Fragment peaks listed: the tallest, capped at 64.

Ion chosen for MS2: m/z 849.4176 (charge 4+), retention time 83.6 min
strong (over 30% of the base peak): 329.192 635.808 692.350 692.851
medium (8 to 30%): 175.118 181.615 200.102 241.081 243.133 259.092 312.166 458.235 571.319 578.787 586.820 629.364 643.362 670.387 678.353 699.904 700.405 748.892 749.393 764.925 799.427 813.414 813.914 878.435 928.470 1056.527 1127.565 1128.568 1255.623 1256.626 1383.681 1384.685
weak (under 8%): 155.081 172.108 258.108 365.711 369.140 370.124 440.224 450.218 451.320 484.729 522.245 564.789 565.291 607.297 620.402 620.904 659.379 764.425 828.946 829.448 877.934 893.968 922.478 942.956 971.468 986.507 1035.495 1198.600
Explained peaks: y3 329.192, b11++ M+1 692.851, b11++ 692.350, b10++ 635.808, b12++ M+1 749.393, y12 M+1 1256.626, y4 458.235, b12++ 748.892, internal EE-H2O 241.081, y1 175.118, b11-H3PO4++ 643.362, b10-H3PO4++ 586.820, y12 1255.623, y3-NH3 312.166, y10 M+1 1128.568, y5 571.319, b11 M+1 1384.685, y10 1127.565, y8 928.470, internal EE 259.092, b13++ 813.414, b13-H3PO4++ M+1 764.925, y7 799.427, b12-H3PO4++ M+1 700.405, b14++ M+1 878.435, y9 1056.527, internal AQ 200.102, y6 670.387, b11 1383.681, b12-H3PO4++ 699.904, internal LE 243.133, b8++ 578.787, b9++ 607.297, b3-H3PO4 659.379, b6-H2O++ 484.729, internal QE 258.108, b13-H3PO4++ 764.425, b14-H3PO4++ M+1 829.448, y11 1198.600, b4-H3PO4++ 365.711, b14-H3PO4++ 828.946, internal AQ-CO 172.108, b14++ 877.934, b5++ 450.218, internal PG 155.081, y4-H2O 440.224, b7++ 522.245
Possible identities: {"[TMTpro]-RES[Phospho]AASGLGGLLEEEGAGAGAAQEEVLEPGR": "95%"}
Molecular formula: C132[13C]7H230N39[15N]2O55P
Explained intensity: 84%
Residues the ladder does not order: R1-A5, S6-G7, E15-A19, P29-G30

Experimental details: Sample origin: Homo sapiens. The study asks how inhibition of Aurora kinase B with barasertib changes protein phosphorylation in wild-type and Cdh1 mutant RPE1 cells. Conditions were multiplexed with TMT16 labelling, and phosphopeptides were enriched and analysed; both runs hold the pooled labelled mix. Proteolysis was carried out with trypsin. How were the spectra acquired? On Orbitrap Eclipse, using HCD.